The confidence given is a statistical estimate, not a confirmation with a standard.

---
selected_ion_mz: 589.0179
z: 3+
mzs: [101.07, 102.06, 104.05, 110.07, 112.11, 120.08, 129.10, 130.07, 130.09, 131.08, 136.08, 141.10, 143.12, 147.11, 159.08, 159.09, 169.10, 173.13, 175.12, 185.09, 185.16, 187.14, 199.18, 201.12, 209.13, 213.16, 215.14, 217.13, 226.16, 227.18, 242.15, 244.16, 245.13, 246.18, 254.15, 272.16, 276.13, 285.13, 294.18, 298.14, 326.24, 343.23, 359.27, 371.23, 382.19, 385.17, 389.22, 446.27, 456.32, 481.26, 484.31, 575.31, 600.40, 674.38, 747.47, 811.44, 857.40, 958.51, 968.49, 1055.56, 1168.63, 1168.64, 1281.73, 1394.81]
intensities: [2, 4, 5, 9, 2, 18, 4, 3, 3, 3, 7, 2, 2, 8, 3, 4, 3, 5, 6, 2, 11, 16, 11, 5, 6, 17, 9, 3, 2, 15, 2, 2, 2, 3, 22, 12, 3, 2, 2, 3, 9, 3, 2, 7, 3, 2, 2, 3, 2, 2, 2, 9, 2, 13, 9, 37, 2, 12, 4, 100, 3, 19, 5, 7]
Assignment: ASIVLLLPFHVESLAR - 0.99
Mods: none; Chemical formula: C83H137N21O21; Calculated monoisotopic mass: 1764.0298 Da; Precursor error: +1.2 ppm; Matched intensity: 77%; Bonds covered: 12 of 15; Source protein: Serine (Or cysteine) peptidase inhibitor, clade H, member 2 isoform X1 (serpinh2, A0AC58FZ58); Location: 267-282; Organism: Danio rerio; Residues the ladder does not order: A1-S2, S13-A15
Marked peaks: E immonium (102.06) | H immonium (110.07) | F immonium (120.08) | a2 (131.08) | b2 (159.08) | internal SI-CO (173.13) | y1 (175.12) | internal IV-CO (185.16) | internal LL-CO (199.18) | internal SI (201.12) | internal IV (213.16) | internal PF-CO (217.13) | internal LL (227.18) | a3 (244.16) | internal PF (245.13) | b3-H2O (254.15) | b3 (272.16) | internal FH (285.13) | internal IVL (326.24) | a4 (343.23) | b4 (371.23) | internal PFH (382.19) | y4 (446.27) | a5 (456.32) | internal PFHV (481.26) | b5 (484.31) | y5 (575.31) | y6 (674.38) | y7 (811.44) | y8 (958.51) | y9 (1055.56) | y10 (1168.64) | y11 (1281.73) | y12 (1394.81)

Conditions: Sample origin: Danio rerio. Sample details: material: larval heads. Enzymatic digestion was performed using trypsin. Instrument used: Q Exactive. Fragment m/z values are singly charged equivalents where a charge could be assigned, and as recorded otherwise.